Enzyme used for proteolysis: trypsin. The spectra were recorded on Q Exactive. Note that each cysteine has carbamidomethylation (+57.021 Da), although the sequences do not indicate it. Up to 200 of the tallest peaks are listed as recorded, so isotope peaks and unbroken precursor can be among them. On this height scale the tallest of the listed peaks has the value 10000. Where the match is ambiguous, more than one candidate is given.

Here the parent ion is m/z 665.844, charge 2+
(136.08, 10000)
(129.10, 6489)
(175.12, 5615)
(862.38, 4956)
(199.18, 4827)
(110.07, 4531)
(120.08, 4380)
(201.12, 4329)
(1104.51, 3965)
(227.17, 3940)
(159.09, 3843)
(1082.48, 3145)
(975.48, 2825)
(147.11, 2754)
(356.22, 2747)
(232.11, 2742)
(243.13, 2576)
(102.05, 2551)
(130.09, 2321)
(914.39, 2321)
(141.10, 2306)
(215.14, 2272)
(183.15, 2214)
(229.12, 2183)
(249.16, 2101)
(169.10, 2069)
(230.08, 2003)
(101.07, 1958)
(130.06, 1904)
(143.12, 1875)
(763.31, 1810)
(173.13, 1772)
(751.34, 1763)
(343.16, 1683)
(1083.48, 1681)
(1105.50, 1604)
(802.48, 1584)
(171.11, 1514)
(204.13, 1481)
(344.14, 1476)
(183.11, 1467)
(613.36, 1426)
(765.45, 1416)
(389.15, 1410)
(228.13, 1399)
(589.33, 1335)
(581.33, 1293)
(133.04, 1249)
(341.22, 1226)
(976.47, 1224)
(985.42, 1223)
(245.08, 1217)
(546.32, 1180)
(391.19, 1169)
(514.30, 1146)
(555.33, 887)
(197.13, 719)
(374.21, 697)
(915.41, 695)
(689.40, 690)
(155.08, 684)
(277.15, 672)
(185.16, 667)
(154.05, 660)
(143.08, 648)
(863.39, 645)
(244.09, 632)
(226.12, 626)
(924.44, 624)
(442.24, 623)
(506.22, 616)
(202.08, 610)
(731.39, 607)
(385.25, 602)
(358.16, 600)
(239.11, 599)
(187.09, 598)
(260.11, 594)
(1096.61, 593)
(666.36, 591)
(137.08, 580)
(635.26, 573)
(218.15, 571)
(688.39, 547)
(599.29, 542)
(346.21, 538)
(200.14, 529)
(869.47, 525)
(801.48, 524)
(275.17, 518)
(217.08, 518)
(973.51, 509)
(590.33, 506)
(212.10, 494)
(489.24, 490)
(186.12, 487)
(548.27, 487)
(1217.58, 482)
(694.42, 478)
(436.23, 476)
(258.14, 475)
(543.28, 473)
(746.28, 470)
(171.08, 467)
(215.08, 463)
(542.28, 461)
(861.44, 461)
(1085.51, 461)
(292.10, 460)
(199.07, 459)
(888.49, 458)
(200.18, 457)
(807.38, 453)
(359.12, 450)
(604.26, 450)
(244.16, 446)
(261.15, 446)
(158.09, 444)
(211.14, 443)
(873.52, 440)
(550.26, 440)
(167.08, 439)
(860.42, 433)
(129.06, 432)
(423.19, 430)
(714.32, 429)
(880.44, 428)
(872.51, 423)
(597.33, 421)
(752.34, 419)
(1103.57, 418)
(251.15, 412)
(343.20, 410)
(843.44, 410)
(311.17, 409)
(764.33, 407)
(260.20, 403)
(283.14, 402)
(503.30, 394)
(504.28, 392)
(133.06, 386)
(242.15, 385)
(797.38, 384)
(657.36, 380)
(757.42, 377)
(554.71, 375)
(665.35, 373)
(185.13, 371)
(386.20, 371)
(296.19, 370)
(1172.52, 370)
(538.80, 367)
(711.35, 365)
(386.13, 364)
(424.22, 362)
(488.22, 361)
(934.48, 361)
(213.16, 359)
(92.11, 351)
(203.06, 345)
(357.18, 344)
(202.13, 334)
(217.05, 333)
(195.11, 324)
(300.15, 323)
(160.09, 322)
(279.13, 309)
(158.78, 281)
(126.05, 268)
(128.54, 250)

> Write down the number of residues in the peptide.
The peptide is 11 residues long.

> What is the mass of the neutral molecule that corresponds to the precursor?
Neutral mass = 2 × (m/z − 1.00728) = 1329.673 Da.

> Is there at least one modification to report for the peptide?
No, there is none to report.

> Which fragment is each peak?
y1 at 175.12, y3 at 391.19, y4 at 506.22, y5 at 635.26, y6 at 763.31, y7 at 862.38, y8 at 975.48, y9 at 1104.51, y10 at 1217.58, b2 at 227.17, b3 at 356.22, y1-NH3 at 158.09, y6-NH3 at 746.28, a2 at 199.18, int IVQ at 341.22, int VQE at 357.18, imm. Q at 101.07, imm. E at 102.05, a2 13C at 200.18, y7 13C at 863.39, y8 13C at 976.47, y9 13C at 1105.50

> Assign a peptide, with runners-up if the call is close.
ILEIVQEDTDR (confidence 99%)

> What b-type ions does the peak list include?
b2 and b3.

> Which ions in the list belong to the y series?
y1, y3, y4, y5, y6, y7, y8, y9 and y10.

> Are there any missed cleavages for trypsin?
No site was missed.